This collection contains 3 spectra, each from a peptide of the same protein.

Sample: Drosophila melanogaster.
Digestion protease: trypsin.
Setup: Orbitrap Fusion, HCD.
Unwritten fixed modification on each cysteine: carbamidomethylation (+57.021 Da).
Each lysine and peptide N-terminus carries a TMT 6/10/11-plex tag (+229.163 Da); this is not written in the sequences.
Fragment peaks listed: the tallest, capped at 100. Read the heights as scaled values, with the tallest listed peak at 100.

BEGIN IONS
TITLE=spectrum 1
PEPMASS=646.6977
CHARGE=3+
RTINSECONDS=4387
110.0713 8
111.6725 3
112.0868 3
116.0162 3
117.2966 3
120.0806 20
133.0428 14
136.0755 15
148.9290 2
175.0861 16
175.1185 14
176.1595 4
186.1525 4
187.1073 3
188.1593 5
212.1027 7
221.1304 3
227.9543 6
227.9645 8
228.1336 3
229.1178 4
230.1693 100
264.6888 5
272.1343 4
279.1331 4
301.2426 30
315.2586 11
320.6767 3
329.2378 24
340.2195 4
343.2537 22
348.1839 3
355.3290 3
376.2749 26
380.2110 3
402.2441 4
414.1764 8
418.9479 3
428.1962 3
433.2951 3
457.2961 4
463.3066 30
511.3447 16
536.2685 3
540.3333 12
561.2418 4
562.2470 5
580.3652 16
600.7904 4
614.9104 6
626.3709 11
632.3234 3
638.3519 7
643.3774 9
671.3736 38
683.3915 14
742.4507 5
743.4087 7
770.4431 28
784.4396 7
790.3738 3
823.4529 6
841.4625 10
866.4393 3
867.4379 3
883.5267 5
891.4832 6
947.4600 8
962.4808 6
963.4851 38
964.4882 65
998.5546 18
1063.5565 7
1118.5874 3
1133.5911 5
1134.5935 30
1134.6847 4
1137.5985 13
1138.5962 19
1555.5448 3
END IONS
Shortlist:
1. LPACVIDVGTGYSK | 99%
Annotated peaks:
376.27,y1
463.31,y2
626.37,y3
683.39,y4
784.44,y5
841.46,y6
343.25,b1
511.34,b3
671.37,b4
770.44,b5
883.53,b6
998.55,b7
823.45,y6-H2O
315.26,a1
643.38,a4
742.45,a5
428.20,internal PACV
133.04,immonium C(cam)
136.08,immonium Y
230.17,intact tag

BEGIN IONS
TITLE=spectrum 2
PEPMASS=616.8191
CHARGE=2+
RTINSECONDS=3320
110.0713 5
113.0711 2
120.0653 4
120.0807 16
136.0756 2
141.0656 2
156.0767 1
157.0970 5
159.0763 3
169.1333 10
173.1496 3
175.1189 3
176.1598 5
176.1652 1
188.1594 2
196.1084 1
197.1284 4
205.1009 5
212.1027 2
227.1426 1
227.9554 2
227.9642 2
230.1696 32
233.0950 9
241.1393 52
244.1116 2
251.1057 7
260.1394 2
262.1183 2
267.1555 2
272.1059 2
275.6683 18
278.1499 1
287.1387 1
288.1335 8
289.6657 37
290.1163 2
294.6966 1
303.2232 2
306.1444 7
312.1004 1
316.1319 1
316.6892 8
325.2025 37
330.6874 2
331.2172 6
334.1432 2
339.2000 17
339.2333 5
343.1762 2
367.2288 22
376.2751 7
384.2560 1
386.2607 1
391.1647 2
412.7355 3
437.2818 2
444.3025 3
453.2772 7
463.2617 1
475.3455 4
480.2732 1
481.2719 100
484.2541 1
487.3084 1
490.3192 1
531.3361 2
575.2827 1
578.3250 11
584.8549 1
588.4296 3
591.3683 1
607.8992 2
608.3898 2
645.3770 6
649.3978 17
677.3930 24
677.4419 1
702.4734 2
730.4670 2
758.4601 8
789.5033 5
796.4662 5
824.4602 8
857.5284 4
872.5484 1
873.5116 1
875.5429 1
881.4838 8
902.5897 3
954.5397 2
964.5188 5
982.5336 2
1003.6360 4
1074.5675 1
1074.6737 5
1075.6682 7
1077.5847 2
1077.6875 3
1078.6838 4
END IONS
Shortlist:
1. HNPVFGTMT | 99%
Annotated peaks:
120.07,y1
251.11,y2
367.23,b1
481.27,b2
578.33,b3
677.39,b4
339.20,b4^2+
824.46,b5
412.74,b5^2+
881.48,b6
982.53,b7
233.10,y2-H2O
334.14,y3-H2O
391.16,y4-H2O
463.26,b2-H2O
330.69,b4-NH3^2+
964.52,b7-H2O
339.23,a1
453.28,a2
649.40,a4
796.47,a5
954.54,a7
272.11,internal GTM-H2O
288.13,internal FGT-H2O
290.12,internal GTM
306.14,internal FGT
110.07,immonium H
120.08,immonium F
230.17,intact tag

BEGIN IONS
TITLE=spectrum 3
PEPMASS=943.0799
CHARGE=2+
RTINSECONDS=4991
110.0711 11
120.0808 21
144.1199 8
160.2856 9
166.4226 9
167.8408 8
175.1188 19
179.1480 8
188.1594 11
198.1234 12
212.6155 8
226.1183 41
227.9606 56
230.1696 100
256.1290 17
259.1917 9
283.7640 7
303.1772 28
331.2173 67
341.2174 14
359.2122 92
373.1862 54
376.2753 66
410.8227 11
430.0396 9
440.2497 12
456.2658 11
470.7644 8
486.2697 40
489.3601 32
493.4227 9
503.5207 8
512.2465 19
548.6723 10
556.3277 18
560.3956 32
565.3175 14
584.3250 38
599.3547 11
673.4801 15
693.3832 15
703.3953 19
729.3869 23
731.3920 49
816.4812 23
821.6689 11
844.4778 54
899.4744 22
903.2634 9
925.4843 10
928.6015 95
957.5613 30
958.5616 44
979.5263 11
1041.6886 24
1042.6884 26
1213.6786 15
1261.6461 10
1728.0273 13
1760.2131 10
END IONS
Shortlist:
1. EPQFIIPSAIAIK | 99%
Annotated peaks:
376.28,y1
489.36,y2
560.40,y3
673.48,y4
928.60,y7
1041.69,y8
359.21,b1
456.27,b2
584.33,b3
731.39,b4
844.48,b5
957.56,b6
331.22,a1
556.33,a3
703.40,a4
816.48,a5
198.12,internal PQ-CO
226.12,internal PQ
256.13,internal PSA
373.19,internal PQF
440.25,internal PSAIA
486.27,internal PQFI
599.35,internal PQFII
120.08,immonium F
230.17,intact tag
1042.69,y8 13C

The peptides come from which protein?
Actin-related protein 3 (Arp3, P32392).

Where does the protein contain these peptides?
LPACVIDVGTGYSK (5-18), EPQFIIPSAIAIK (26-38), HNPVFGTMT (410-418).

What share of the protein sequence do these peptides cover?
Out of 418 residues, 36; that is 9%.